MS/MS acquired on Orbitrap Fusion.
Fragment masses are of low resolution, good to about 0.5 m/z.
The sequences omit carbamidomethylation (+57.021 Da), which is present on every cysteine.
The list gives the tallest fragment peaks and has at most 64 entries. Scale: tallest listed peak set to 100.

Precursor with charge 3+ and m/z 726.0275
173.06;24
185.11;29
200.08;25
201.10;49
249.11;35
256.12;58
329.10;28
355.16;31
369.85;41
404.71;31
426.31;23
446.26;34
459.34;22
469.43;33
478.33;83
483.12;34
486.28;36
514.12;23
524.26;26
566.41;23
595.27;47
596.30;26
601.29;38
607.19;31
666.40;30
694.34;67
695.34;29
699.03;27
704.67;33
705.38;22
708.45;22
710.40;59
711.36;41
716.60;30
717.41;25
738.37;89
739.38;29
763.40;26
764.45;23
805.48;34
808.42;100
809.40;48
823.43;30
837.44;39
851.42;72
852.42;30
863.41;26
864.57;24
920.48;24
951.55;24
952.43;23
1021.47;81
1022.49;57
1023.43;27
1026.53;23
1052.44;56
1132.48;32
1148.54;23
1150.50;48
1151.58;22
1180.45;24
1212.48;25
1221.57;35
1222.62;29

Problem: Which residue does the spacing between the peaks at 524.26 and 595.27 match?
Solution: The match is alanine (A): gap 71.01, residue mass 71.04.

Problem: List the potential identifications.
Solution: ER[Label:13C(6)15N(4)]VEAVNM[Oxidation]AEGIIHDTETK[Label:13C(6)15N(2)]
Confidence: 99%

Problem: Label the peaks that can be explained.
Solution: b7 at 808.42; y6 at 738.37; b8^2+ at 478.33; y9 at 1021.47; y7 at 851.42; b6 at 694.34; y2 at 256.12; y9 iso1 at 1022.49; b7 iso1 at 809.40; y10 at 1150.50; b5 at 595.27; y6^2+ at 369.85; y5 at 601.29; y4 at 486.28; y11 at 1221.57; b11^2+ at 607.19; b7^2+ at 404.71; y7 iso1 at 852.42; a6 at 666.40; y11 iso1 at 1222.62; y6 iso1 at 739.38; b6 iso1 at 695.34; b4 at 524.26; b11 at 1212.48; y7^2+ at 426.31; b9 at 1026.53; b9^2+ at 514.12; y10 iso1 at 1151.58

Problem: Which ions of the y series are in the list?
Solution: y2, y4, y5, y6, y7, y9, y10 and y11.

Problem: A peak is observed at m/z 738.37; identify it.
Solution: Peak at m/z 738.37, assigned y6: the last 6 residues (HDTETK), charge 1+.

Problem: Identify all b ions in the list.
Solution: b4, b5, b6, b7, b8, b9 and b11.

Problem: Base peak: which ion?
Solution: The signal at m/z 808.42 corresponds to b7, namely the first 7 residues (ERVEAVN), charge 1+.